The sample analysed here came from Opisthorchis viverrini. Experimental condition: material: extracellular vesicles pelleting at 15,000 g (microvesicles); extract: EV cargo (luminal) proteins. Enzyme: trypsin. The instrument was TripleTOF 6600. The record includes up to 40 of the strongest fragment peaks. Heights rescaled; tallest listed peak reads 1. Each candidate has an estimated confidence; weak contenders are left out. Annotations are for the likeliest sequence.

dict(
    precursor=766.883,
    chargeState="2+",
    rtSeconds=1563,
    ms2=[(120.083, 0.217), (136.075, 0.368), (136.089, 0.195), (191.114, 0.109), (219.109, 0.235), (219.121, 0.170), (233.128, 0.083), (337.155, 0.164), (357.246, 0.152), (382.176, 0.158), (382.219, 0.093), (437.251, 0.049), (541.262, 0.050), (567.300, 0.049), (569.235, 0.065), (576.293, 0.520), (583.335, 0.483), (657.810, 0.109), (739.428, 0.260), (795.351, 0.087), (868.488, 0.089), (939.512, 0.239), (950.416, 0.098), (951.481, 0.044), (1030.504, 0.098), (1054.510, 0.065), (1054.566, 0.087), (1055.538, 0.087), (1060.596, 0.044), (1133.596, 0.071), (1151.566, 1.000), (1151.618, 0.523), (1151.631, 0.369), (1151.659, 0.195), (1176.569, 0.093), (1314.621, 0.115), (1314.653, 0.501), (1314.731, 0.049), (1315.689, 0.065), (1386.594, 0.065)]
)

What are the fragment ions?
ion	m/z
y3	357.246
y5	583.335
y7	739.428
y8	868.488
y9	939.512
y10	1054.510
y11	1151.566
y11^2	576.293
y12	1314.653
b2	219.109
b3	382.176
b9	950.416
y11-H2O	1133.596
y11-H2O^2	567.300
a2	191.114
F immonium	120.083
Y immonium	136.075

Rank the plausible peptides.
FAYPDAEGVPEPIK - very high, 99%